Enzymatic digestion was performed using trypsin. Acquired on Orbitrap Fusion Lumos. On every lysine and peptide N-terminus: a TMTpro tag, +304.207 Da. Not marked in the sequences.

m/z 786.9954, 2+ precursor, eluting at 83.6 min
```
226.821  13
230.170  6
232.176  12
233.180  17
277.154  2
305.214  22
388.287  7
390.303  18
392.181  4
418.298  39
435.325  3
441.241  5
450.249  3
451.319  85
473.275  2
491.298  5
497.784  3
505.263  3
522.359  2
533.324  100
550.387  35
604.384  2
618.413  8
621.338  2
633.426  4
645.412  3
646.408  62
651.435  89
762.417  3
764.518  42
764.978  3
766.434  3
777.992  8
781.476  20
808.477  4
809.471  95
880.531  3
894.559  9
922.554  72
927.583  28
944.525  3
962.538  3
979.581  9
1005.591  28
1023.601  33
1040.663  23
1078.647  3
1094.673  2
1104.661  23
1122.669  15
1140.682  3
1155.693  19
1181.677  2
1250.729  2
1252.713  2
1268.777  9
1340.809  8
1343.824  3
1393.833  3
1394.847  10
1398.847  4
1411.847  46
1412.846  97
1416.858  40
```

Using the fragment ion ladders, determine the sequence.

The neutral mass is 1571.976 Da for the 2+ precursor at m/z 786.9954.

Start at 19.018 (water plus a proton) and follow the y series from the C-terminus:
y1 451.319: +432.301 = K(+304.21)
y2 550.387: +99.068 = V
y3 651.435: +101.048 = T
y4 764.518: +113.083 = L/I
y5 927.583: +163.065 = Y
y6 1040.663: +113.080 = L/I
y7 1155.693: +115.030 = D
Last y -> MH+ (whole peptide): 417.29 = L/I with the terminal +304.21

Reading the b ions from the N-terminus, with a proton (1.007) as the start:
b1 418.298: +417.291 = L/I with the terminal +304.21
b2 533.324: +115.026 = D
b3 646.408: +113.084 = L/I
b4 809.471: +163.063 = Y
b5 922.554: +113.083 = L/I
b6 1023.601: +101.047 = T
b7 1122.669: +99.068 = V
Final b -> MH+ less water: 432.30 = K(+304.21)

The peptide assignment is LDLYITVK, for which the calculated mass is 1571.978 Da. The mass differences alone cannot distinguish L from I.

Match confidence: near certain
Peak annotations:
  277.154 internal-LY
  305.214 intact tag
  390.303 a1
  392.181 internal-DLY
  418.298 b1
  451.319 y1
  505.263 internal-DLYI
  533.324 b2
  550.387 y2
  618.413 a3
  633.426 y3-H2O
  646.408 b3
  651.435 y3
  764.518 y4
  777.992 precursor-H2O 2+
  781.476 a4
  809.471 b4
  894.559 a5
  922.554 b5
  927.583 y5
  1005.591 b6-H2O
  1023.601 b6
  1040.663 y6
  1094.673 a7
  1104.661 b7-H2O
  1122.669 b7
  1155.693 y7